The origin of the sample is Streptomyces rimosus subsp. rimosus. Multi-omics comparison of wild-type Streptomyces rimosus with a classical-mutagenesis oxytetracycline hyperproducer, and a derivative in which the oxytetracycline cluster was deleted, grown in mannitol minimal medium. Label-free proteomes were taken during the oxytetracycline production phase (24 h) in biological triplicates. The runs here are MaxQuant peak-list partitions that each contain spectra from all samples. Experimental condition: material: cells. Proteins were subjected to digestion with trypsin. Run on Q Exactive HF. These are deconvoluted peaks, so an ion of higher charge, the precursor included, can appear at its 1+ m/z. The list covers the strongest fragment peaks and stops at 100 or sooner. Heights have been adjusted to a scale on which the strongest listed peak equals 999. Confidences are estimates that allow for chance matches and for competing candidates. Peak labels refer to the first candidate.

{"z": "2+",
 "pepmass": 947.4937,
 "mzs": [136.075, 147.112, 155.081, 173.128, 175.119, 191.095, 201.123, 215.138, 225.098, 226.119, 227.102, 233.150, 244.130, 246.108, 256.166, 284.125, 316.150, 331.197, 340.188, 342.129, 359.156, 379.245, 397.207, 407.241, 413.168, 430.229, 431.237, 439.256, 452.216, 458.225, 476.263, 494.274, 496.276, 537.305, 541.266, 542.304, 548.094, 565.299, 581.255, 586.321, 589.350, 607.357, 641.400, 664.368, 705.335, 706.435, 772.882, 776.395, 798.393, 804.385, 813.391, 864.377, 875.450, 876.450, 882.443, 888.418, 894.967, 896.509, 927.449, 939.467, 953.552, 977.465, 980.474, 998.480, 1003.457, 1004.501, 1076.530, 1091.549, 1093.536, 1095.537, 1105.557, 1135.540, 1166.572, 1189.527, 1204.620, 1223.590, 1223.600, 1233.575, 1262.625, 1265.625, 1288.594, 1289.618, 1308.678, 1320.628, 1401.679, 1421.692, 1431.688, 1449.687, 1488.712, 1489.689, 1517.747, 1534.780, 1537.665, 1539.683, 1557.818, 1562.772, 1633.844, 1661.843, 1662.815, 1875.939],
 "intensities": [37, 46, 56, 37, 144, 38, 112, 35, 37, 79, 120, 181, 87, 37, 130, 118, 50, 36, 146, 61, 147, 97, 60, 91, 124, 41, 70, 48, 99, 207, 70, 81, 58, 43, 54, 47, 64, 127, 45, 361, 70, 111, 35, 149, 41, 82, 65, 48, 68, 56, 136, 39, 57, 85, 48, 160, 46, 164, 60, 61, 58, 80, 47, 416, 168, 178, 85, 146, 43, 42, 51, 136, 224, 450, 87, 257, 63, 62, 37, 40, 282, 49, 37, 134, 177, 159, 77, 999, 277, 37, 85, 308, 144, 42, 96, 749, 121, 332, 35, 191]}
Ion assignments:
- 233.150: y2+
- 896.509: y9+
- 1308.678: y13+
- 244.130: b2+
- 359.156: b3+
- 458.225: b4+
- 586.321: b5+
- 798.393: b7+
- 927.449: b8+
- 998.480: b9+
- 1095.537: b10+
- 1166.572: b11+
- 1223.590: b12+
- 1449.687: b14+
- 1562.772: b15+
- 1661.843: b16+
- 215.138: y2-H2O+
- 1633.844: y16-NH3+
- 226.119: b2-H2O+
- 227.102: b2-NH3+
- 342.129: b3-NH3+
- 980.474: b9-H2O+
- 1431.688: b14-H2O+
- 772.882: b15-H2O++
- 430.229: a4+
- 1421.692: a14+
- 1534.780: a15+
- 155.081: int GP
- 173.128: int VT-CO
- 201.123: int VT
- 284.125: int GPE
- 340.188: int PEL
- 397.207: int GPEL
- 413.168: int PDEA
- 439.256: int PELV
- 452.216: int PAGPE
- 565.299: int PAGPEL
- 581.255: int PDEAPA
Proposed sequence: KDDVKPDEAPAGPELVTL
ID confidence: 99%
Molecular formula: C83H136N20O30 | Calculated monoisotopic mass: 1892.9731 Da | Precursor error: -0.1 ppm | Protein: Multifunctional 2-oxoglutarate metabolism enzyme (kgd, A0ABY3YYC2) | Cleavage: one end was not made by the enzyme | Residues whose order the peaks leave open: K1-D2, P6-D7, P13-E14, T17-L18